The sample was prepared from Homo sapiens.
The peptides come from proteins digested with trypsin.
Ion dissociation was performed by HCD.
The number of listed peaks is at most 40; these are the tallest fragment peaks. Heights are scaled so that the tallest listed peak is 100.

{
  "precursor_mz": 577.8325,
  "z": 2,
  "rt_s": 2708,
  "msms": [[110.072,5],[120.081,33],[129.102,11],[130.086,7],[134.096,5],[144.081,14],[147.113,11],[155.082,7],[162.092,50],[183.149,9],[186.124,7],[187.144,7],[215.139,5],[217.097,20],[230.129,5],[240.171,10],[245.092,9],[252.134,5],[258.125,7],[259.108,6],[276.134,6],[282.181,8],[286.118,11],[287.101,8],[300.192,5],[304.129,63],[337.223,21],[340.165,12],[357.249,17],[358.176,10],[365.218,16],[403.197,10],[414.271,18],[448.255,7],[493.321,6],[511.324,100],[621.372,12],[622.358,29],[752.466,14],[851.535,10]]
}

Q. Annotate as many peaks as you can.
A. 147.11 is y1, 357.25 is y3, 414.27 is y4, 511.32 is y5, 752.47 is y7, 851.54 is y8, 304.13 is b2, 403.20 is b3, 129.10 is y1-H2O, 130.09 is y1-NH3, 622.36 is y6-NH3, 286.12 is b2-H2O, 287.10 is b2-NH3, 162.09 is a1, 276.13 is a2, 155.08 is internal-PG, 252.13 is internal-PGP, 365.22 is internal-PGPI, 120.08 is immonium F

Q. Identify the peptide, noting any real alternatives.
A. {"[+42.0106]-FNVIQPGPIK": "high, 99%"}

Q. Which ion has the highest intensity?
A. At m/z 511.324 the ion is y5, which denotes the last 5 residues (PGPIK), charge 1+.

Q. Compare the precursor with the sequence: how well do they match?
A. Error in ppm: +0.8 (calculated m/z 577.8320).